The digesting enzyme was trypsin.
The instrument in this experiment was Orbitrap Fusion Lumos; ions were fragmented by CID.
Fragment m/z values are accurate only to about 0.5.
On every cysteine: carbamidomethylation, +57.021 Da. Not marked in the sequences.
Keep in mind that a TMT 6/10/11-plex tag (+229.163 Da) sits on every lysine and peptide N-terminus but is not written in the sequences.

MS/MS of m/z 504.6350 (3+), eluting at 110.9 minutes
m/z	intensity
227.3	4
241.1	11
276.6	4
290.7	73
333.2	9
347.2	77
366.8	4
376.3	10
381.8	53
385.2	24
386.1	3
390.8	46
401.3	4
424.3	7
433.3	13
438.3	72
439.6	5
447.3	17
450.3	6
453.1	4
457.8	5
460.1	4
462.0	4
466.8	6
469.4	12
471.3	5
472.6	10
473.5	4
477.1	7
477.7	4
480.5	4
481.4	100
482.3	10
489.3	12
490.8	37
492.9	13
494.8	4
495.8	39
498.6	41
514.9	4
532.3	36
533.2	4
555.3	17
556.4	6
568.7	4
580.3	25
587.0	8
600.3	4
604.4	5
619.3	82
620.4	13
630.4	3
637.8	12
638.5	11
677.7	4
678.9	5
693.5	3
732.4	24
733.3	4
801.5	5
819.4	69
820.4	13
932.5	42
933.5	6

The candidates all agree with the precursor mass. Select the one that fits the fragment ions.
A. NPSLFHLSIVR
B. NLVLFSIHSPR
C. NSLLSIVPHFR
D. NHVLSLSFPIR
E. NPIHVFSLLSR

D, which is NHVLSLSFPIR. b and y ions with a match: 2 for A, 3 for B, 1 for C, 17 for D and 1 for E.

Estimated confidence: 99%
Peak identities:
- b2++, 241.1
- b3++, 290.7
- b4++, 347.2
- y6++, 366.8
- b5-H2O++, 381.8
- y3, 385.2
- y3 13C, 386.1
- b5++, 390.8
- b6-H2O++, 438.3
- b6++, 447.3
- y8++, 466.8
- b7++, 490.8
- prec-H2O+++, 498.6
- y4, 532.3
- y4 13C, 533.2
- b8-H2O++, 555.3
- b3, 580.3
- y5, 619.3
- y5 13C, 620.4
- b4, 693.5
- y6, 732.4
- y6 13C, 733.3
- y7-H2O, 801.5
- y7, 819.4
- y7 13C, 820.4
- y8, 932.5
- y8 13C, 933.5